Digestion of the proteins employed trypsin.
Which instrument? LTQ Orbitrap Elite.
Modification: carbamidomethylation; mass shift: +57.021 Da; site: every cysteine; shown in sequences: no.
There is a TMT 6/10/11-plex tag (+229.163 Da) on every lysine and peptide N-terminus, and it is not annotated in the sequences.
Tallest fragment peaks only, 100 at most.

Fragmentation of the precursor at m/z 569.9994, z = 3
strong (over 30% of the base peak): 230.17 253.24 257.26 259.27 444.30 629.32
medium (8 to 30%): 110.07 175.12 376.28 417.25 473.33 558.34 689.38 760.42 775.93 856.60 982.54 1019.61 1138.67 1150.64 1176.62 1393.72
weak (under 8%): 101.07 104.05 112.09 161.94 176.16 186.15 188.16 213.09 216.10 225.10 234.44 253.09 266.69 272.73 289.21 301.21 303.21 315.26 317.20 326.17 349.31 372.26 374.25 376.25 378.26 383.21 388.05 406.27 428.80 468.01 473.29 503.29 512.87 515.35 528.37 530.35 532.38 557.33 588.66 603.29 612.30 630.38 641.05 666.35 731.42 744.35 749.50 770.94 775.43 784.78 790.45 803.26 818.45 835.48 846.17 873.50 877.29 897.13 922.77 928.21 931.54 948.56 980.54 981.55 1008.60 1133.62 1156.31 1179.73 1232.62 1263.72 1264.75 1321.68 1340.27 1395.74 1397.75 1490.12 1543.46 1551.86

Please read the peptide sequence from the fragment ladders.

Charge 3+ and m/z 569.9994 put the neutral mass of the precursor at 1706.976 Da.

y ions, from the C-terminus, starting at water plus a proton (19.018):
y1 175.12: +156.10 = R
y2 532.38: +357.26 = K(+229.16)
y? 835.48: +303.10 = a stretch that the mass alone does not identify
y? 948.56: +113.08 = L/I
y? 1019.61: +71.05 = A
y? 1150.64: +131.03 = M
y? 1263.72: +113.08 = L/I
What is left from the last y ion to MH+: 444.26 = a gap that fits N + T, or Q + S, after taking off the terminal +229.16 (order open)

b series | from N-terminus | start H+ (1.007):
b1 317.20: +316.19 = S with the terminal +229.16
b3 558.34: +241.14 = a gap that fits L/I + Q (order open)
b4 689.38: +131.04 = M
b5 760.42: +71.04 = A
b6 873.50: +113.08 = L/I
b? 1176.62: +303.12 = a gap that fits M(+15.99) + R (order open)
What remains between the final b ion and the whole peptide (MH+, less water)? 513.35 = a gap that fits K(+229.16) + R (order open)

Across the two ladders, b 317.20 to the complement of y 1263.72: 128.07 = Q

These singly charged ions give only part of the sequence: SQLMAL<303.12>KR. L = Leu or Ile.

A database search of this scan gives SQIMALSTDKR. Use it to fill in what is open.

303.12 = STD (calculated 303.107)
Its calculated mass is 1706.975 Da, and the precursor gives 1706.976.

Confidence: near certain, 99%
Annotated peaks: y1 at 175.12; y2 at 532.38; y2++ at 266.69; y5 at 835.48; y6 at 948.56; y7 at 1019.61; y8 at 1150.64; y9 at 1263.72; b1 at 317.20; b3 at 558.34; b4 at 689.38; b5 at 760.42; b6 at 873.50; b9 at 1176.62; y2-NH3 at 515.35; y3-NH3 at 630.38; y4-NH3 at 731.42; y5-NH3 at 818.45; y6-NH3 at 931.54; y8-NH3 at 1133.62; a1 at 289.21; a3 at 530.35; immonium Q at 101.07; immonium M at 104.05; immonium R-NH3 at 112.09; tag ion at 230.17